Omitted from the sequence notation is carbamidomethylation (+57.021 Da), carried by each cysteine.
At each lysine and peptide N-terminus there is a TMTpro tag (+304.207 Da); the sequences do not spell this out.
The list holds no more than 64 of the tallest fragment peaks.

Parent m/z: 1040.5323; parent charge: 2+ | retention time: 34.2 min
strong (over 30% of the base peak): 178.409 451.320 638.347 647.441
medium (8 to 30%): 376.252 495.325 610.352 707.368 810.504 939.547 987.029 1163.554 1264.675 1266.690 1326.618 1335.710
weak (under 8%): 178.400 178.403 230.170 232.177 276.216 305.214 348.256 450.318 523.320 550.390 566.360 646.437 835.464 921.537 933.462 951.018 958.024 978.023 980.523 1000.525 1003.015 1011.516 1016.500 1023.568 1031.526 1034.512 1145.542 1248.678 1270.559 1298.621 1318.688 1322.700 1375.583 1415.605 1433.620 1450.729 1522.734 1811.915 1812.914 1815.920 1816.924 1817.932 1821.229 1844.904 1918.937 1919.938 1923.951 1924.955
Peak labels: 451.32 y1, 550.39 y2, 647.44 y3, 810.50 y4, 939.55 y5, 376.25 b1, 523.32 b2, 638.35 b3, 1270.56 b8, 1433.62 b9, 921.54 y5-H2O, 1023.57 y6-NH3, 1264.68 y8-H2O, 1415.61 b9-H2O, 348.26 a1, 495.33 a2, 610.35 a3, 1031.53 parent-H2O^2, 305.21 cleaved tag
Top hit: AFDCP[+15.9949]ETEYPVK
Est. probability: 70%

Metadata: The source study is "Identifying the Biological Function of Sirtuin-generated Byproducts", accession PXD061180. The analysed material came from Homo sapiens. Sample details: strain: HCT116; material: cell lysate; extract: soluble fraction after 48-58 °C heat gradient; multiplexed treatments: water control, O-acetyl-ADP-ribose, ADP-ribose, nicotinamide, NAD, AMP (1 mM each). The protease used was trypsin. The mass spectrometer used was Orbitrap Fusion Lumos, with HCD as the fragmentation method.